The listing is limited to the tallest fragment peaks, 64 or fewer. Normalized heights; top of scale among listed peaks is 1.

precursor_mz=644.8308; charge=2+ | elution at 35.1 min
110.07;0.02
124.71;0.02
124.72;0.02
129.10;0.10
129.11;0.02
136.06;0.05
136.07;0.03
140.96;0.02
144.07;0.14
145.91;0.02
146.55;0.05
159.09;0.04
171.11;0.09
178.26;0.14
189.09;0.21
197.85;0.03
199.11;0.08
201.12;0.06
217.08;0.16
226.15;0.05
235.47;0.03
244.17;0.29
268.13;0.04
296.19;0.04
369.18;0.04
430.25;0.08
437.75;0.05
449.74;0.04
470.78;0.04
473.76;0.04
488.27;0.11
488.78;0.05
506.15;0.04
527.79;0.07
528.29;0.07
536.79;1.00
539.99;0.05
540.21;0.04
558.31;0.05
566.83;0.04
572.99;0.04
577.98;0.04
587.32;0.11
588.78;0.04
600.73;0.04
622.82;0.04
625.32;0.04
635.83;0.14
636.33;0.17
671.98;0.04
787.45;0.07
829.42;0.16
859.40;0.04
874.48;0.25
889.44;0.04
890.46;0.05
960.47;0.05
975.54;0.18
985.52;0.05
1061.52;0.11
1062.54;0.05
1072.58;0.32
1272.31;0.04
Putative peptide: DTPTSTKQWPK - 0.99
Calculated mass: 1287.6459 Da; Backbone bonds with an ion: 8 of 10; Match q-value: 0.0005; Measured neutral mass: 1287.647 Da; Residues whose order the peaks leave open: T6-K7, P10-K11
Marked peaks: 129.10 (y1-H2O) | 159.09 (immonium W) | 171.11 (int. TP-CO) | 189.09 (a2) | 199.11 (int. TP) | 217.08 (b2) | 226.15 (y2-H2O) | 244.17 (y2) | 430.25 (y3) | 437.75 (y7^2) | 488.27 (y8^2) | 527.79 (y9-H2O^2) | 528.29 (y9-H2O^2 13C) | 536.79 (y9^2) | 558.31 (y4) | 587.32 (y10^2) | 635.83 (precursor-H2O^2) | 636.33 (precursor-H2O^2 13C) | 787.45 (y6) | 874.48 (y7) | 975.54 (y8) | 1072.58 (y9)

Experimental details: The sample analysed here came from Homo sapiens. Protease: none. Fragmentation: HCD.